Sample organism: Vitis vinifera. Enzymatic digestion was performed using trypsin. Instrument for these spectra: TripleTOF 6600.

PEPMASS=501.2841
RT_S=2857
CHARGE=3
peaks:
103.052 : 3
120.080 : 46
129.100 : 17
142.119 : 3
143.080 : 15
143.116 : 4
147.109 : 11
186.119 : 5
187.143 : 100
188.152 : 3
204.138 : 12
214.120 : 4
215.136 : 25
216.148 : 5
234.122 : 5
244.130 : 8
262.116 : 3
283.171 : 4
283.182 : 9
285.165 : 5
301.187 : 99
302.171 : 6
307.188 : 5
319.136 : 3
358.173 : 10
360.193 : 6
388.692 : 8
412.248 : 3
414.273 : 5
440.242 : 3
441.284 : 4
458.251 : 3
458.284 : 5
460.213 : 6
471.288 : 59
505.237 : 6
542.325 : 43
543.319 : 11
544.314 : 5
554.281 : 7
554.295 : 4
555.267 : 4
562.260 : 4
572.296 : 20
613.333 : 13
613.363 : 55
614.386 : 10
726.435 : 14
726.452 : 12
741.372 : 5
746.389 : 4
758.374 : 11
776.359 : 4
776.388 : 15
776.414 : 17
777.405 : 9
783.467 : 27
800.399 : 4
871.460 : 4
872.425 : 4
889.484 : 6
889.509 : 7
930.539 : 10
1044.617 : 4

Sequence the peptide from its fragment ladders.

At charge 3+, a precursor m/z of 501.2841 gives a neutral mass of 1500.830 Da.

For the y series, read from the C-terminus and start from water plus a proton (19.018):
y1 147.109: +128.091 = K
y2 204.138: +57.029 = G
y3 301.187: +97.049 = P
y4 414.273: +113.086 = L/I
y5 471.288: +57.015 = G
y6 542.325: +71.037 = A
y7 613.363: +71.038 = A
y8 726.452: +113.089 = L/I
y9 783.467: +57.015 = G
y10 930.539: +147.072 = F
Subtracting the last y ion from MH+: 571.30 = a gap, not read here

From the N-terminus, the b series, with one proton (1.007) as its origin:
b2 215.136: +214.129 = a gap (could be L/I + T, in either order)
b3 302.171: +87.035 = S
b5 458.251: +156.080 = a gap (could be G + V, in either order)
b6 572.296: +114.045 = N
b8 776.388: +204.092 = a gap (could be F + G, in either order)
b9 889.484: +113.096 = L/I

From these steps alone: (214.129 Da)S(156.080 Da)NFGLAAGLPGK. Any L could be I.

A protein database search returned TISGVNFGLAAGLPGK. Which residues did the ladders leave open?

214.129 Da is TI, whose residues add up to 214.132.
156.080 Da is GV, whose residues add up to 156.090.
Peptide mass: 1500.830 Da (calculated).

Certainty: very strong
Assigned peaks: {"120.080": "immonium F", "129.100": "y1-H2O", "143.080": "AA internal", "147.109": "y1", "186.119": "y2-H2O", "187.143": "a2", "204.138": "y2", "214.120": "VN internal", "215.136": "b2", "234.122": "NF-CO internal", "244.130": "SGV internal", "262.116": "NF internal", "283.171": "y3-H2O", "301.187": "y3", "302.171": "b3", "307.188": "y7^2", "319.136": "NFG internal", "358.173": "SGVN internal", "414.273": "y4", "440.242": "b5-H2O", "458.251": "b5", "471.288": "y5", "542.325": "y6", "543.319": "y6 13C", "544.314": "a6", "554.295": "b6-H2O", "555.267": "b6-NH3", "572.296": "b6", "613.363": "y7", "726.452": "y8", "758.374": "b8-H2O", "776.388": "b8", "783.467": "y9", "871.460": "b9-H2O", "872.425": "b9-NH3", "889.484": "b9", "930.539": "y10", "1044.617": "y11"}